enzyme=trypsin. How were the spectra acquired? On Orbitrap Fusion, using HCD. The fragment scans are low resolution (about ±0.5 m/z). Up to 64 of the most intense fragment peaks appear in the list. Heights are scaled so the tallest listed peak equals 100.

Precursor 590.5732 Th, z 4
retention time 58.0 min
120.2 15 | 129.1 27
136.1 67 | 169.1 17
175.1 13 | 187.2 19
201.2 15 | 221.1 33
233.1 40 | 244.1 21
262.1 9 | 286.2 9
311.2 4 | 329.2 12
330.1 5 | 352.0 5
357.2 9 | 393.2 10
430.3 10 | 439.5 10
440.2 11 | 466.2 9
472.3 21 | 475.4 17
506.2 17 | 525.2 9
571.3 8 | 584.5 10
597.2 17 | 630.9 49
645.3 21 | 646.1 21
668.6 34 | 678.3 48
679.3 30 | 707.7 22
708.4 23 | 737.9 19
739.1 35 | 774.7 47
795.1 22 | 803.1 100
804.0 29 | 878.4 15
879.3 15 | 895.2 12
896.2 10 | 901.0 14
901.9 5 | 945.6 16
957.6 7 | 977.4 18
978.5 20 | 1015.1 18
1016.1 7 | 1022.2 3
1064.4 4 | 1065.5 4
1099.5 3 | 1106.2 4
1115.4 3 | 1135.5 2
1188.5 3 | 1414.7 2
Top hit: AGDIITSLNGKPLNSFAELRSR
Conf.: 0.99
Monoisotopic mass: 2358.2656 Da; Error: -0.8 ppm; Explained intensity: 29%; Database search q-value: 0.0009; Order taken from the database: A1-G2, S7-L8, G10-K11, L13-S15, F16-R20
Interpreted peaks: 630.9 y17+++ | 668.6 y18+++ | 129.1 b2 | 795.1 y14++ | 244.1 b3 | 645.3 y11++ | 737.9 y13++ | 597.2 y16+++ or y10++ | 945.6 y17++ | 878.4 y7 | 120.2 imm(F) | 175.1 y1 | 895.2 y16++ | 329.2 a4 | 584.5 b12++ | 286.2 b6++ | 357.2 b4 | 262.1 y2 | 571.3 b6 | 1135.5 y21-H2O++